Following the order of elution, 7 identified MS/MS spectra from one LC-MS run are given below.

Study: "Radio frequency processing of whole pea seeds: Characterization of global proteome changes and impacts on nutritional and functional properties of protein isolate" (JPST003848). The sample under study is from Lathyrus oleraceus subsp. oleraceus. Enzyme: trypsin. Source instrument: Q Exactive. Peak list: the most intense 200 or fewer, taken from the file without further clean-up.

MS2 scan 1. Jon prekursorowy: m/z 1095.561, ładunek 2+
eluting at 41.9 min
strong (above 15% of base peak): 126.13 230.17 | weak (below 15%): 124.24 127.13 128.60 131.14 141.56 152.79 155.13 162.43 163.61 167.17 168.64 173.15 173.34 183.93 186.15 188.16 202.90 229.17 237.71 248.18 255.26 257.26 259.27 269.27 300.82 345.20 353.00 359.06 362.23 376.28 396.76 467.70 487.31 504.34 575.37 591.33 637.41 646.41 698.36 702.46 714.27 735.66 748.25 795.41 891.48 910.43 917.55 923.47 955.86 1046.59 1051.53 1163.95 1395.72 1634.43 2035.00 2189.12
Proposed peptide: [+229.1629]-DK[+229.1629]TNEYADC[+45.9877]AAQK[+229.1629]
Certainty: probable
Protein: Late embryogenesis abundant protein ECP63-like domain-containing protein (KIW84_062107, A0A9D5A5D8) | Location: 155-167 | Neutral mass: 2189.107 Da
Interpreted peaks:
- reporter, 126.13
- reporter, 127.13
- reporter, 131.14
- intact tag, 230.17
- b1, 345.20
- y1, 376.28
- y2-NH3, 487.31
- y2, 504.34
- y3, 575.37
- y4, 646.41
- b8(2+), 698.36
- b2, 702.46
- y5, 795.41
- y6, 910.43
- b4, 917.55
- y12(2+), 923.47
- b5, 1046.59
- b8, 1395.72

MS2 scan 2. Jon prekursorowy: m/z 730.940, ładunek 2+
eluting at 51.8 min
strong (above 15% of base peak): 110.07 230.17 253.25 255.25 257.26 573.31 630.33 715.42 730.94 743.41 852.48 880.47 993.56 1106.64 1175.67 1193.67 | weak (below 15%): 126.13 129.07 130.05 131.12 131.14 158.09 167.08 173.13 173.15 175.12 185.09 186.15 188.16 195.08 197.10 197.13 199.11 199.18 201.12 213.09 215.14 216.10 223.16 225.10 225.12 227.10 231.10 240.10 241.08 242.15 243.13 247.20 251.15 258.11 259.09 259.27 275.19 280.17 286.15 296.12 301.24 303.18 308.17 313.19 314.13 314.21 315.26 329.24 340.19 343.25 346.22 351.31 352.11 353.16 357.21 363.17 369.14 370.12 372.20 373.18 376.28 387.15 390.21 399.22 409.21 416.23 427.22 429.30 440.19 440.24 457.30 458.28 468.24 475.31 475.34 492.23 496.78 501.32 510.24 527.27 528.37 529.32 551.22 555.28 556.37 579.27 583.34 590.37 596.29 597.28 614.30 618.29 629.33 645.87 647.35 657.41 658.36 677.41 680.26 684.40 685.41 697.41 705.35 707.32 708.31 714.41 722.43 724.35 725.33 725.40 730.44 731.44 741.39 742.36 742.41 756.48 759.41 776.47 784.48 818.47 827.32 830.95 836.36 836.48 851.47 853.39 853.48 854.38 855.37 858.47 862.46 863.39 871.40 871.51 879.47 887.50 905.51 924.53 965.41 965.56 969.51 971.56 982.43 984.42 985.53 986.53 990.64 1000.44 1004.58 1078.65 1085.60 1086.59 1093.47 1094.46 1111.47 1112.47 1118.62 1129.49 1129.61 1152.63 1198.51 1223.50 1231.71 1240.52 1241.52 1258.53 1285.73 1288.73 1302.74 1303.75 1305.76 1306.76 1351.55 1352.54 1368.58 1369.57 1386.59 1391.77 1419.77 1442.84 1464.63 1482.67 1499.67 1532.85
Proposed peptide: (tmt)-LNVEVSDVK(tmt)
Certainty: probable
Elemental formula: C59[13C]8H115N13[15N]2O20 | Calculated monoisotopic mass: 1459.8652 Da | Explained intensity: 16% | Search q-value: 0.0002 | Protein: Malate dehydrogenase (KIW84_063608, A0A9D5A7Y5) | Location: 172-180 | Neutral mass: 1459.865 Da | Order not fixed by the main ion series: none
Interpreted peaks:
- reporter, 126.13
- reporter, 131.14
- intact tag, 230.17
- a1, 315.26
- b1, 343.25
- y1, 376.28
- a2, 429.30
- b2, 457.30
- y2, 475.34
- a3, 528.37
- b3, 556.37
- y3, 590.37
- a4, 657.41
- y4, 677.41
- b4, 685.41
- precursor-NH3(2+), 722.43
- precursor(2+), 730.94
- precursor(2+)+i, 731.44
- a5, 756.48
- y5, 776.47
- b5, 784.48
- b6, 871.51
- y6-H2O, 887.50
- y6, 905.51
- b7-NH3, 969.51
- b7, 986.53
- y7, 1004.58
- b8, 1085.60
- y8, 1118.62
Apparently also in the isolation window: (tmt)-VEDGLHIISPELQEEEEQSHSQR, charge 4, m/z 730.36; its peaks: y1 175.12, y2 303.18, y3 390.21, b2 458.28, y4 527.27, b3 573.31, y5 614.30, b4 630.33, y6 742.36, b5 743.41, y7 871.40, b6 880.47, b7 993.56, y8 1000.44, b8 1106.64, y9 1129.49, b9 1193.67, y10 1258.53, y11 1386.59, b11 1419.77, y12 1499.67, b12 1532.85

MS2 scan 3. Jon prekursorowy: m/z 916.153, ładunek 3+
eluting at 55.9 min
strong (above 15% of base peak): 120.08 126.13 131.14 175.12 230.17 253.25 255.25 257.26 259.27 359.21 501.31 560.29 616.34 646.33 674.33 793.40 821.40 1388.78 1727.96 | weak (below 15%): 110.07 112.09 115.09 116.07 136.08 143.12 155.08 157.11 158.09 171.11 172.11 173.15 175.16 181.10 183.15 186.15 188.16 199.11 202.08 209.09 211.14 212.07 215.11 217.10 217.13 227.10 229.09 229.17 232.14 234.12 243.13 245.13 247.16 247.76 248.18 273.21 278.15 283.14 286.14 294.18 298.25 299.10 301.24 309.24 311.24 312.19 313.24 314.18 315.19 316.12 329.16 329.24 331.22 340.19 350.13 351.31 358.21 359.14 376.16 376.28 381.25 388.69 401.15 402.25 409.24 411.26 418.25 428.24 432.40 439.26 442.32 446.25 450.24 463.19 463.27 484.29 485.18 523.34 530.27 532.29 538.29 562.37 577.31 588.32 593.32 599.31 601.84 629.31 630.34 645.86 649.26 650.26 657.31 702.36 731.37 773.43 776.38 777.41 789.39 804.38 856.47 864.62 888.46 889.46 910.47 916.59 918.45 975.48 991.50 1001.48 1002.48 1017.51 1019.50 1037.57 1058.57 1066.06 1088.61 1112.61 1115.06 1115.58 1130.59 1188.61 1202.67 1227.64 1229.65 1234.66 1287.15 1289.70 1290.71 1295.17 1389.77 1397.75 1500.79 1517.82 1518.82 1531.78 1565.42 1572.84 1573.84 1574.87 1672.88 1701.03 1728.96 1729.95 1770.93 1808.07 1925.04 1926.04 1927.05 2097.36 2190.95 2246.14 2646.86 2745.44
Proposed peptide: (tmt)-ESNNFPTPLEVSNK(tmt)DDVAVGR
Certainty: confident
Elemental formula: C113[13C]8H194N30[15N]2O40 | Calculated monoisotopic mass: 2745.4339 Da | Explained intensity: 62% | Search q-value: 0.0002 | Protein: aspartate-semialdehyde dehydrogenase (KIW84_070154, A0A9D4VFF3) | Location: 319-339 | Neutral mass: 2745.437 Da | Order not fixed by the main ion series: P8-L9, N13-K14, A18-V19
Interpreted peaks:
- imm. R-NH3, 112.09
- imm. F, 120.08
- reporter, 126.13
- reporter, 131.14
- int. VA-CO, 143.12
- y1-H2O, 157.11
- y1-NH3, 158.09
- int. VA, 171.11
- y1, 175.12
- int. PT-H2O, 181.10
- int. PL-CO, 183.15
- int. PT, 199.11
- int. SN, 202.08
- int. PL, 211.14
- y2-NH3, 215.11
- int. FP-CO, 217.13
- int. NN, 229.09
- intact tag, 230.17
- y2, 232.14
- int. LE, 243.13
- int. FP, 245.13
- int. DVA, 286.14
- int. TPL-H2O, 294.18
- int. TPL, 312.19
- y3-NH3, 314.18
- y3-NH3+i, 315.19
- int. SNN, 316.12
- a1, 331.22
- int. PLE, 340.19
- b1, 359.21
- int. NNF, 376.16
- y4, 402.25
- int. PTPL, 409.24
- a2, 418.25
- b2-H2O, 428.24
- int. PLEV, 439.26
- b2, 446.25
- int. SNNF, 463.19
- y5-NH3, 484.29
- y5, 501.31
- a3, 532.29
- int. PTPLE, 538.29
- b3, 560.29
- int. K(tmt)DD, 588.32
- y9-NH3(2+), 593.32
- y6-NH3, 599.31
- y9(2+), 601.84
- y6, 616.34
- a4, 646.33
- b4-NH3, 657.31
- b4, 674.33
- int. NK(tmt)DD, 702.36
- y7, 731.37
- a5, 793.40
- b5-NH3, 804.38
- b5, 821.40
- precursor-NH3(3+), 910.47
- b6, 918.45
- a7, 991.50
- b7, 1019.50
- b15(2+), 1066.06
- b16-NH3(2+), 1115.06
- y9, 1202.67
- y10, 1289.70
- y10+i, 1290.71
- y11, 1388.78
- y11+i, 1389.77
- y12-NH3, 1500.79
- y12, 1517.82
- y12+i, 1518.82
- y14, 1727.96
- y14+i, 1728.96
- y16, 1926.04
- y16+i, 1927.05
- b16, 2246.14

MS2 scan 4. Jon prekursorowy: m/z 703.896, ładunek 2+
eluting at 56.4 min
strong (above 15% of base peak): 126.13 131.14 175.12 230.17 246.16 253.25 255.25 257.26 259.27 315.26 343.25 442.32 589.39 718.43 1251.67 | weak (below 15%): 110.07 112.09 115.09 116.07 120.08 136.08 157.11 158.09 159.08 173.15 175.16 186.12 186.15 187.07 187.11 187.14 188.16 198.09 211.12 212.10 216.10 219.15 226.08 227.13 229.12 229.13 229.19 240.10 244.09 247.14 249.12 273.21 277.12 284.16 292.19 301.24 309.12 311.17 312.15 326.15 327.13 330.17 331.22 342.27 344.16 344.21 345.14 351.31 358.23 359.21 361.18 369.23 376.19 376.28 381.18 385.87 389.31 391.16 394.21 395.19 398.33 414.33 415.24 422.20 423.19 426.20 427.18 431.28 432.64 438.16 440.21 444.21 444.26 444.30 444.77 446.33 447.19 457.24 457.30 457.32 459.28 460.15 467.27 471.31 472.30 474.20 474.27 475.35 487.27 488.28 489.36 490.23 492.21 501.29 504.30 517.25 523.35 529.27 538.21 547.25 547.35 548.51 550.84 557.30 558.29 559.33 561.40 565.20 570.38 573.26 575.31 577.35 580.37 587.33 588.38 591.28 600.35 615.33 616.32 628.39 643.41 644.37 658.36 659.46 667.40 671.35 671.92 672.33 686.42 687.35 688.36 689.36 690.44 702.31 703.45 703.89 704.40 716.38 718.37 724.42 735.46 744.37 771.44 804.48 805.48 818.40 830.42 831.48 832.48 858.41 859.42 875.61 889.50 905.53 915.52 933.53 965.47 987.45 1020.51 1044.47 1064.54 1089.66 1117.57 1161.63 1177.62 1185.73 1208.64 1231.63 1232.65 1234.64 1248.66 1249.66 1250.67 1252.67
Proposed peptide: (tmt)-IVFENTLDAR
Certainty: confident
Elemental formula: C60[13C]4H104N15[15N]O19 | Calculated monoisotopic mass: 1405.7768 Da | Explained intensity: 55% | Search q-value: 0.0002 | Protein: V-type proton ATPase subunit E1 (KIW84_025396, A0A9D5B8X4) | Location: 252-261 | Neutral mass: 1405.777 Da | Order not fixed by the main ion series: none
Interpreted peaks:
- imm. R-NH3, 112.09
- imm. F, 120.08
- reporter, 126.13
- reporter, 131.14
- y1-H2O, 157.11
- y1-NH3, 158.09
- int. DA-CO, 159.08
- y1, 175.12
- int. DA, 187.07
- int. NT-H2O, 198.09
- int. NT, 216.10
- int. VF-CO, 219.15
- int. EN-H2O, 226.08
- int. LD, 229.12
- y2-NH3, 229.13
- intact tag, 230.17
- int. EN, 244.09
- y2, 246.16
- int. VF, 247.14
- int. FE-CO, 249.12
- int. FE, 277.12
- int. TLD-H2O, 312.15
- a1, 315.26
- int. ENT-H2O, 327.13
- int. TLD, 330.17
- b1, 343.25
- y3-NH3, 344.16
- int. ENT, 345.14
- y3, 361.18
- int. VFE, 376.19
- int. FEN, 391.16
- a2, 414.33
- b2, 442.32
- int. NTLD, 444.21
- y4-NH3, 457.24
- y4, 474.27
- int. VFEN, 490.23
- int. FENT, 492.21
- y5-H2O, 557.30
- y5-NH3, 558.29
- a3, 561.40
- y5, 575.31
- b3, 589.39
- y6-H2O, 671.35
- y6-NH3, 672.33
- y6, 689.36
- a4, 690.44
- precursor(2+), 703.89
- precursor(2+)+i, 704.40
- b4, 718.43
- a5, 804.48
- a5+i, 805.48
- y7, 818.40
- b5, 832.48
- a6, 905.53
- b6-H2O, 915.52
- b6, 933.53
- y8, 965.47
- y9, 1064.54
- b8, 1161.63

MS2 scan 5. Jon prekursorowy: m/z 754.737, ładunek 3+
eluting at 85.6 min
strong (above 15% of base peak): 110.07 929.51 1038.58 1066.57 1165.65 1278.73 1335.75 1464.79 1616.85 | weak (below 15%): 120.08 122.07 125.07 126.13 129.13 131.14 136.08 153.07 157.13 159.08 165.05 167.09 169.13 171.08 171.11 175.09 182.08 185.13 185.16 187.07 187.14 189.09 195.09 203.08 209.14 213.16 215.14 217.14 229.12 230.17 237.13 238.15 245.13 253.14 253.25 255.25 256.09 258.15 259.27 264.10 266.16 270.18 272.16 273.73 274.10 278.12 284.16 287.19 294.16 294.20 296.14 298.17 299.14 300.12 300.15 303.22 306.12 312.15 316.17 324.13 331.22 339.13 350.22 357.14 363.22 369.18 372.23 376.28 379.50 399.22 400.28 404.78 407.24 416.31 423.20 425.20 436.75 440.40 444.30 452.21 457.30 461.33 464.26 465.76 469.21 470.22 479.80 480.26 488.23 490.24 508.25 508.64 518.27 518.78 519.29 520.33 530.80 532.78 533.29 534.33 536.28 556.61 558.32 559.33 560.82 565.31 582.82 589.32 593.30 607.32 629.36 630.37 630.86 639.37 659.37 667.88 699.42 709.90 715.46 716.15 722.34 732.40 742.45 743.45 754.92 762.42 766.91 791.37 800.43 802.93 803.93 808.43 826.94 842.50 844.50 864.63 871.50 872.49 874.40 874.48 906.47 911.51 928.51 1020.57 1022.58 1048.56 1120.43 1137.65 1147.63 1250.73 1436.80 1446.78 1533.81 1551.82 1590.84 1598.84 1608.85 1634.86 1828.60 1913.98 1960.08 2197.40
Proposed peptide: (tmt)-TLDAIEGHVLGESTLMAIY
Certainty: confident
Elemental formula: C98[13C]4H165N22[15N]O32S | Calculated monoisotopic mass: 2261.1816 Da | Explained intensity: 84% | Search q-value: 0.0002 | Protein: Uncharacterized protein (KIW84_076665, A0A9D5A3S9) | Location: 151-169 | Neutral mass: 2261.189 Da | Order not fixed by the main ion series: L15-I18
Interpreted peaks:
- imm. H, 110.07
- reporter, 126.13
- reporter, 129.13
- reporter, 131.14
- imm. Y, 136.08
- int. AI-CO, 157.13
- int. DA-CO, 159.08
- int. GH-CO, 167.09
- int. ST-H2O, 171.08
- int. LG, 171.11
- int. MA-CO, 175.09
- y1, 182.08
- int. AI, 185.13
- int. VL-CO, 185.16
- int. DA, 187.07
- int. TL-CO, 187.14
- int. ST, 189.09
- int. GH, 195.09
- int. MA, 203.08
- int. HV-CO, 209.14
- int. VL, 213.16
- int. TL, 215.14
- int. LM-CO, 217.14
- int. LD, 229.12
- intact tag, 230.17
- int. HV, 237.13
- int. LM, 245.13
- int. GES-H2O, 256.09
- int. VLG, 270.18
- int. GES, 274.10
- int. GHV, 294.16
- int. LDA, 300.15
- a1, 303.22
- int. EGH-H2O, 306.12
- int. LMA, 316.17
- int. EGH, 324.13
- b1, 331.22
- int. HVL, 350.22
- int. VLGE, 399.22
- int. GHVL, 407.24
- a2, 416.31
- int. EGHV, 423.20
- b2, 444.30
- b3, 559.33
- b4, 630.37
- b11-H2O(2+), 659.37
- a5, 715.46
- b5, 743.45
- b14(2+), 826.94
- a6, 844.50
- b6, 872.49
- b7-H2O, 911.51
- b7, 929.51
- a8, 1038.58
- b8-H2O, 1048.56
- b8, 1066.57
- a9, 1137.65
- b9-H2O, 1147.63
- b9, 1165.65
- a10, 1250.73
- b10, 1278.73
- b11, 1335.75
- a12, 1436.80
- b12-H2O, 1446.78
- b12, 1464.79
- b13-H2O, 1533.81
- b13, 1551.82
- b14-H2O, 1634.86
- y18-H2O, 1913.98

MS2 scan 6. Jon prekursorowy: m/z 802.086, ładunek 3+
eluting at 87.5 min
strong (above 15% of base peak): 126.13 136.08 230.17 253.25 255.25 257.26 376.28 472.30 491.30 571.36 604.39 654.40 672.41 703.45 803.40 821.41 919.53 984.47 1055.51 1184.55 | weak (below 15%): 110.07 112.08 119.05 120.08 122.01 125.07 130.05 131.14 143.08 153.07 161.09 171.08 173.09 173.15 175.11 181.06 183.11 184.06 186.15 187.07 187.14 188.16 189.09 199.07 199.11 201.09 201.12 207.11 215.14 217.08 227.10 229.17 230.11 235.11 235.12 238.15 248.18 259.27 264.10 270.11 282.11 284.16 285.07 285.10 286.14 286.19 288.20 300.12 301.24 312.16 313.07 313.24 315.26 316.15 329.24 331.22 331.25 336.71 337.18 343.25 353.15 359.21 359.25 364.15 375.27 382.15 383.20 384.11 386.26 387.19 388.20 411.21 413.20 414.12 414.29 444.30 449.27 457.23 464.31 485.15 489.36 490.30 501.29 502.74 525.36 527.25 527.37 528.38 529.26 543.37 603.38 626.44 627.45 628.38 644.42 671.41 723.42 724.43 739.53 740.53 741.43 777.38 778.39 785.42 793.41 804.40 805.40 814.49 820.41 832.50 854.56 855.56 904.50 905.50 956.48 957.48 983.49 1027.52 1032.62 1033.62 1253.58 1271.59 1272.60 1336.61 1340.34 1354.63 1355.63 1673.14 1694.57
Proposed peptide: [+229.1629]-ELVTC[+45.9877]YAESTLSEVIDK[+229.1629]
Certainty: probable
Protein: CBS domain-containing protein (KIW84_058323, A0A9D4X4N2) | Location: 330-346 | Neutral mass: 2403.236 Da
Interpreted peaks:
- reporter, 126.13
- reporter, 131.14
- imm. Y, 136.08
- int. ST-CO, 161.09
- int. ST-H2O, 171.08
- int. AE-CO, 173.09
- int. VT-H2O, 183.11
- int. TL-CO, 187.14
- int. ST, 189.09
- int. ES-H2O, 199.07
- int. AE, 201.09
- int. VT, 201.12
- int. YA-CO, 207.11
- int. TL, 215.14
- int. ES, 217.08
- intact tag, 230.17
- int. YA, 235.11
- int. C[+45.9877]Y-CO, 285.07
- int. C[+45.9877]Y, 313.07
- int. SEV, 316.15
- a1, 331.22
- b1, 359.21
- y1-NH3, 359.25
- int. YAE, 364.15
- y1, 376.28
- int. C[+45.9877]YA, 384.11
- int. TC[+45.9877]Y, 414.12
- a2, 444.30
- int. EVID, 457.23
- b2, 472.30
- int. TC[+45.9877]YA, 485.15
- y2, 491.30
- a3, 543.37
- b3, 571.36
- y3, 604.39
- a4, 644.42
- b4-H2O, 654.40
- b4, 672.41
- y4, 703.45
- a5, 793.41
- y5-H2O, 814.49
- b5, 821.41
- y5, 832.50
- y6, 919.53
- a6, 956.48
- a6+i, 957.48
- b6, 984.47
- a7, 1027.52
- y7, 1032.62
- y7+i, 1033.62
- b7, 1055.51
- b8, 1184.55
- b9-H2O, 1253.58
- b9, 1271.59
- b9+i, 1272.60
- b10-H2O, 1354.63
- b10-H2O+i, 1355.63

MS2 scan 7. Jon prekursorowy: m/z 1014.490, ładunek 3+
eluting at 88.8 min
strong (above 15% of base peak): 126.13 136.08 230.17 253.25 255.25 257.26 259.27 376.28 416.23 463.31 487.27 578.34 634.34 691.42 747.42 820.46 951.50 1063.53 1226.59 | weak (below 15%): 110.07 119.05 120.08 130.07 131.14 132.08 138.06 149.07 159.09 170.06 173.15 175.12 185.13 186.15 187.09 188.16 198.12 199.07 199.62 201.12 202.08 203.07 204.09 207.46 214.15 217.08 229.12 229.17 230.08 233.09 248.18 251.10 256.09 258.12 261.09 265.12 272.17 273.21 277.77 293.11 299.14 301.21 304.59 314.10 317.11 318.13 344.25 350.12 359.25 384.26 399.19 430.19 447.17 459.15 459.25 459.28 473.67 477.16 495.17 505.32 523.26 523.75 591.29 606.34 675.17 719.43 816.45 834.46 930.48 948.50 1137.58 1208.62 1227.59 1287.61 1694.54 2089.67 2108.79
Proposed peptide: (tmt)-ADAFLSNDYYESDIAWMELDSK(tmt)
Certainty: confident
Elemental formula: C131[13C]8H203N27[15N]2O45S | Calculated monoisotopic mass: 3040.4418 Da | Explained intensity: 74% | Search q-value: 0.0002 | Protein: Nudix hydrolase 3 (KIW84_040839, A0A9D4X8K8) | Location: 442-463 | Neutral mass: 3040.448 Da | Order not fixed by the main ion series: Y10-I14
Interpreted peaks:
- imm. F, 120.08
- reporter, 126.13
- reporter, 131.14
- imm. Y, 136.08
- imm. W, 159.09
- int. IA, 185.13
- int. ES-H2O, 199.07
- int. LS, 201.12
- int. SN, 202.08
- int. SD, 203.07
- int. ES, 217.08
- int. DI, 229.12
- int. ND, 230.08
- intact tag, 230.17
- int. ME-CO, 233.09
- int. AW, 258.12
- int. ME, 261.09
- int. YE-CO, 265.12
- a1, 273.21
- int. YE, 293.11
- b1, 301.21
- int. SND, 317.11
- int. WM, 318.13
- y1-NH3, 359.25
- y1, 376.28
- b2, 416.23
- int. LSND, 430.19
- int. WME, 447.17
- a3, 459.28
- y2, 463.31
- b3, 487.27
- int. YESD, 495.17
- y3, 578.34
- a4, 606.34
- b4, 634.34
- y4, 691.42
- a5, 719.43
- b5, 747.42
- b6-H2O, 816.45
- y5, 820.46
- b6, 834.46
- b7-H2O, 930.48
- b7, 948.50
- y6, 951.50
- b8, 1063.53
- y7, 1137.58
- y8, 1208.62
- b9, 1226.59
- b9+i, 1227.59